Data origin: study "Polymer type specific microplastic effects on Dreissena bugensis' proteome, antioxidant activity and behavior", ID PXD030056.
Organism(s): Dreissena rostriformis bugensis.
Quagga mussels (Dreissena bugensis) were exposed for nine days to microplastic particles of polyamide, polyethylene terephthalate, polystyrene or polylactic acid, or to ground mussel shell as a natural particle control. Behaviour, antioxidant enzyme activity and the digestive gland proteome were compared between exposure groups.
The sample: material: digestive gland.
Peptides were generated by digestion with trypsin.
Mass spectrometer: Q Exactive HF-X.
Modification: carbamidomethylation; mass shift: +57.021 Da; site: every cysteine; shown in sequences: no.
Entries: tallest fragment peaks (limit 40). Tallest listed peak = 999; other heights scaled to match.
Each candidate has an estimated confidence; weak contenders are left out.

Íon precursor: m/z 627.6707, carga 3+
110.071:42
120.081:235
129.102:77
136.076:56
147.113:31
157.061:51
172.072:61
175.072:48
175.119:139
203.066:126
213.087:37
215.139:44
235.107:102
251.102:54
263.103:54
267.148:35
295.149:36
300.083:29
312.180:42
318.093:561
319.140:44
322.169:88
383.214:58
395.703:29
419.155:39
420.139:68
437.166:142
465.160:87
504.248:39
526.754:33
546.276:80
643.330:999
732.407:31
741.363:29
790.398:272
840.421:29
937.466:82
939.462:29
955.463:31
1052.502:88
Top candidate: GNFVGPTILHNVKPEMK (prob. 90%)
Modified residues: none
Formula: C85H137N23O23S
Monoisotopic mass: 1879.9978 Da
Explained intensity: 13%
Cleavages seen: 5 of 16
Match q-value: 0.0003
Neutral mass: 1879.990 Da
Residues the ladder does not order: G1-N2, G5-K13, P14-M16
Assignments:
147.113  y1
504.248  y4
732.407  y13 2+
172.072  b2
319.140  b3
129.102  y1-H2O
110.071  imm. H
120.081  imm. F
Probably mixed in: SDDFFPYAHR, charge 2, m/z 627.78; its peaks: y1 175.119, b2 203.066, y2 312.180, b3 318.093, y3 383.214, b4 465.160, y4 546.276, y5 643.330, y6 790.398, y7 937.466